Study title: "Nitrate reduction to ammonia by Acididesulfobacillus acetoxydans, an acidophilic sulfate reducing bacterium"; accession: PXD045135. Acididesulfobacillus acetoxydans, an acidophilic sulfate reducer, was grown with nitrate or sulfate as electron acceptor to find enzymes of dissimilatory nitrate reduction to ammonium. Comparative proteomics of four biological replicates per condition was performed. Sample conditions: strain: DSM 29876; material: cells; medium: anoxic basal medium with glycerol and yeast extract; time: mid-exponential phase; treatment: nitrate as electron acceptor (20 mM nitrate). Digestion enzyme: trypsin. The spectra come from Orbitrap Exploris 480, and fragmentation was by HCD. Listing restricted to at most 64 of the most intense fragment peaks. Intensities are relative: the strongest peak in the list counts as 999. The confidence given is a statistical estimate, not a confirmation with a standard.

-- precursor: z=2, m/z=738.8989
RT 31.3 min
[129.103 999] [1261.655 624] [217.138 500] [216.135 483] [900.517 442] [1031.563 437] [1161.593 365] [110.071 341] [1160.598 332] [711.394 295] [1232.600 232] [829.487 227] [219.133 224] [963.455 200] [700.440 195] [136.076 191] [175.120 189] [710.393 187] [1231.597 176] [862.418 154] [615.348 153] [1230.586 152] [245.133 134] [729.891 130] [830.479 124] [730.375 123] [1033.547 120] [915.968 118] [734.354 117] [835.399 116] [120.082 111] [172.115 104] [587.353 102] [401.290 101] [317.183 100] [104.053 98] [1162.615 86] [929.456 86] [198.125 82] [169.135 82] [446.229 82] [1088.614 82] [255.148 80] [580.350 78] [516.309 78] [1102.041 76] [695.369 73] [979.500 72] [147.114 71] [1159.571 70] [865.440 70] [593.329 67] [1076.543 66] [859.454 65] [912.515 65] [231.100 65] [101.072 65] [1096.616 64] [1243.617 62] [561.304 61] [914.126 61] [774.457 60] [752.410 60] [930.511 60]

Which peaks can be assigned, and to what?
ion	m/z
y11	1261.66
b2	216.14
y8	900.52
y9	1031.56
y10 M+1	1161.59
y10	1160.60
y7	829.49
y6	700.44
y1	175.12
precursor-H2O++	729.89
precursor-NH3++	730.38
y5	587.35
y3	401.29
b3	317.18
imm. M	104.05
b2-H2O	198.13
b4	446.23
y4	516.31
y12++	695.37

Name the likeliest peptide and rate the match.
{"SKTEMAELADLIR": 0.99}

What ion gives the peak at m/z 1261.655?
m/z 1261.655 represents y11, namely the last 11 residues (TEMAELADLIR), charge 1+.

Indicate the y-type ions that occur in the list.
y1, y3, y4, y5, y6, y7, y8, y9, y10, y11 and y12.

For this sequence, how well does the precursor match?
Calculated m/z: 738.8900; error: +12.1 ppm.